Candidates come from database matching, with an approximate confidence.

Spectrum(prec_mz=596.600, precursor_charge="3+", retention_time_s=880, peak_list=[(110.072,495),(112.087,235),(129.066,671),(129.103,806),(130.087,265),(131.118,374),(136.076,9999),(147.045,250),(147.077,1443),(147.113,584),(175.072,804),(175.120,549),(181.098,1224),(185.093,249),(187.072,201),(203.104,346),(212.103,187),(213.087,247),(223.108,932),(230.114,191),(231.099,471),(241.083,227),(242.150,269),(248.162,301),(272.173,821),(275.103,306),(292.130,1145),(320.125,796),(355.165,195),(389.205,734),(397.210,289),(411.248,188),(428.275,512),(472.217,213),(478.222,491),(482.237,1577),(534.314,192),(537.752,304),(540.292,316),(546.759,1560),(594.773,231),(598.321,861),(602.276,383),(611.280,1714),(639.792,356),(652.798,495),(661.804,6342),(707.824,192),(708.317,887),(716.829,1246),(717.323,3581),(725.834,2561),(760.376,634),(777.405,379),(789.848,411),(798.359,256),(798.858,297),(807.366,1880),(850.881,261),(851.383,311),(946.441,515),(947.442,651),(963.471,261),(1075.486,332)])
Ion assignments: y1+ +R 175.12 | y2+ +P 272.17 | y3+ +R 428.28 | y6+ +GYE 777.41 | y6++ 389.21 | y8+ +GE 963.47 | y8++ 482.24 | y9++ +E 546.76 | y10++ +E 611.28 | y11++ +T 661.80 | y12++ +Q 725.83 | y13++ +Y 807.37 | y14++ +S 850.88 | b2+ +SS 175.07 | y3-NH3+ 411.25 | y4-NH3+ 540.29 | y6-NH3+ 760.38 | y8-NH3+ 946.44 | y9-NH3+ 1075.49 | y9-H2O++ 537.75 | y10-H2O++ 602.28 | y11-H2O++ 652.80 | y12-H2O++ 716.83 | y12-NH3++ 717.32 | y13-H2O++ 798.36 | y13-NH3++ 798.86 | b3-H2O+ 320.13 | a2+ 147.08 | int. EG 187.07 | int. TE-CO 203.10 | int. QT-H2O 212.10 | int. TE-H2O 213.09 | int. QT 230.11 | int. TE 231.10 | int. YQ 292.13 | imm(R-NH3) 112.09 | imm(Y) 136.08 | y14++ 13C 851.38
Proposed sequence: SSYQTEEGEGYERPR
Match confidence: 0.99
Modifications: none
Monoisotopic mass: 1786.7758 Da
Intensity explained: 79%
Cleavages seen: 11 of 14
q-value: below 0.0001
Precursor neutral mass: 1786.778 Da
Order taken from the database: G8-E9, G10-E12

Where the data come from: The sample was digested using trypsin. Acquired with HCD fragmentation.